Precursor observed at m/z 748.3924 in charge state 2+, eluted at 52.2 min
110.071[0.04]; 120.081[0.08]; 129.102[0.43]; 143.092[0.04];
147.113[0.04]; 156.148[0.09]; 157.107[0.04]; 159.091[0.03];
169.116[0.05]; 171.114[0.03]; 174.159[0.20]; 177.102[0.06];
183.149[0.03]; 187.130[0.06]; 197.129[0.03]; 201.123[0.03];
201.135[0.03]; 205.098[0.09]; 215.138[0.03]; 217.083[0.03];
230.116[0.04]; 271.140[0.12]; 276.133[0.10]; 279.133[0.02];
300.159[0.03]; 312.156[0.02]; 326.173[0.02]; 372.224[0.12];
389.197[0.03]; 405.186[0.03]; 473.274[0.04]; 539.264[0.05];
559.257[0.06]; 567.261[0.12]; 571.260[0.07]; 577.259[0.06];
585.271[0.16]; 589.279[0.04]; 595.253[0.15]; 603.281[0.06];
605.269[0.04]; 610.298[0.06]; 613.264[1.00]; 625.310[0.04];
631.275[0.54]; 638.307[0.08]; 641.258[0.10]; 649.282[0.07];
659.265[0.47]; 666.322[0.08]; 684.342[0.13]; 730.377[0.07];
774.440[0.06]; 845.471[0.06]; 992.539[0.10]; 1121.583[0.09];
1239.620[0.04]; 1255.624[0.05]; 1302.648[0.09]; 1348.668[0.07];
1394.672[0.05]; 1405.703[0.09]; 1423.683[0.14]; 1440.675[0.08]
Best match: GFAVEFASLTTPAGK
Confidence: 0.90
Chemical formula: C69H106N16O21
Calculated mass: 1494.7718 Da
Mass error: -1.1 ppm
Explained intensity: 20%
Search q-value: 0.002
Order not shown by the fragments: G1-F2, S8-T10, P12-G14
Fragment annotation:
129.102: y1-H2O
372.224: y4
992.539: y10
276.133: b3
1121.583: y11
205.098: b2
120.081: imm(F)
774.440: y8
845.471: y9
177.102: a2
147.113: y1
473.274: y5

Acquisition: Protease used: trypsin.